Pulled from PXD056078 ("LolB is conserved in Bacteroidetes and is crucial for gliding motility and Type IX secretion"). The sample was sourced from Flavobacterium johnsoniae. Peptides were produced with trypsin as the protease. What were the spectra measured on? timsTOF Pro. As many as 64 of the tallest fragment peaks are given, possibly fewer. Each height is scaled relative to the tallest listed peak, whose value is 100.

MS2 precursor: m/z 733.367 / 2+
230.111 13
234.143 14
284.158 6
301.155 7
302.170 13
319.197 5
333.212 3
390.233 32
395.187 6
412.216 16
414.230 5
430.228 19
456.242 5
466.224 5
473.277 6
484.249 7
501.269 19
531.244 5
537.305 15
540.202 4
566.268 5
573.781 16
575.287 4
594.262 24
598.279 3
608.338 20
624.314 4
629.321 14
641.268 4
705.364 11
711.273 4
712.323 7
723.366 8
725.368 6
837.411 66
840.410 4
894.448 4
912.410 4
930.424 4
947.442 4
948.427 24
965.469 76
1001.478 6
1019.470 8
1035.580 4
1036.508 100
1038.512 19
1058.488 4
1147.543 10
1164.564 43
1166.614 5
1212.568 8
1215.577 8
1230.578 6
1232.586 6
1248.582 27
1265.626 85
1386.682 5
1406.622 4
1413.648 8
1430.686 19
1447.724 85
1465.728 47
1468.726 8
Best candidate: SLTQAQNDAFGVSK
Conf.: 0.99
Close rivals: none
Molecular formula: C62H100N18O23; Calculated monoisotopic mass: 1464.7209 Da; Explained intensity: 71%; Bond coverage: 11 of 13; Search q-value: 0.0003; Taxon: Flavobacterium johnsoniae; Observed mass: 1464.719 Da; Cleavage: one end was not made by the enzyme
Annotation:
ion	m/z
y10	1036.508
y12	1265.626
y9	965.469
y8	837.411
precursor	1465.728
y11	1164.564
y4	390.233
y12-NH3	1248.582
y9-NH3	948.427
y6	608.338
b4	430.228
b5	501.269
b4-H2O	412.216
y11-H2O++	573.781
y5	537.305
b6	629.321
y2	234.143
b3	302.170
int TQ	230.111
y7-H2O	705.364
y11-NH3	1147.543
b12-NH3	1215.577
y10-NH3	1019.470
y7	723.366
b7-H2O	725.368
b12	1232.586
b3-H2O	284.158
b9-NH3	912.410
b10-H2O	1058.488
y9-H2O	947.442
y3	333.212